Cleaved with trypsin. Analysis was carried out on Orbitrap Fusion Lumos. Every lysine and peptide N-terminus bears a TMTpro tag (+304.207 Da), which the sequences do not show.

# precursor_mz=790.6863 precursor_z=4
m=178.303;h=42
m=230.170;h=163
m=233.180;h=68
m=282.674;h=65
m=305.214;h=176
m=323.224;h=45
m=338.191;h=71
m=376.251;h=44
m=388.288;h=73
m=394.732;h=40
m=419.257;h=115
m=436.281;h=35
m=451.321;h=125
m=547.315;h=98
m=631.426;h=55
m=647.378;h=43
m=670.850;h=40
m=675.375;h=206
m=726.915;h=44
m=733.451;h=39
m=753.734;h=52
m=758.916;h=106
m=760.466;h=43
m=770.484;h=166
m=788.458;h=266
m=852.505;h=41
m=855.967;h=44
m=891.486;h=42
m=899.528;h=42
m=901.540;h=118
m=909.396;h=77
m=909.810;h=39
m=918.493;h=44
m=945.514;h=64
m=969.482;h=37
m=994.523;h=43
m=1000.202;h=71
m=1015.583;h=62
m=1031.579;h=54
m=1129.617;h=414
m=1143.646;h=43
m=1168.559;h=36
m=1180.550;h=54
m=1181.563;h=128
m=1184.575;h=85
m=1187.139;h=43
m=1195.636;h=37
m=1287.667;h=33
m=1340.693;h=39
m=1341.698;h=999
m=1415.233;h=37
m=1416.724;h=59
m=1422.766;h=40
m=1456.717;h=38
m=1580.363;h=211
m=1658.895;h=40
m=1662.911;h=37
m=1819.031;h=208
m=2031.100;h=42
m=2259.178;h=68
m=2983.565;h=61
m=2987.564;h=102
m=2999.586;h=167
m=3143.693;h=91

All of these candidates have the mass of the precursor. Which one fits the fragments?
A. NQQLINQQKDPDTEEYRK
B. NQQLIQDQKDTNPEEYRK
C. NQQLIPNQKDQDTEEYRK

NQQLINQQKDPDTEEYRK, option A. b and y ions matched: 19 for A, 13 for B and 13 for C.

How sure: 99%
Interpreted peaks: 1341.70 -> y8, 1129.62 -> y6, 788.46 -> b4, 1580.36 -> precursor++, 1819.03 -> b10, 675.38 -> b3, 305.21 -> intact tag, 770.48 -> y3, 451.32 -> y1, 901.54 -> b5, 419.26 -> b1, 547.32 -> b2, 2259.18 -> y13, 1015.58 -> b6, 753.73 -> y13+++, 760.47 -> a4, 647.38 -> a3, 1143.65 -> b7, 2031.10 -> b12, 899.53 -> y4, 852.51 -> b9++, 1456.72 -> y9, 1195.64 -> b15++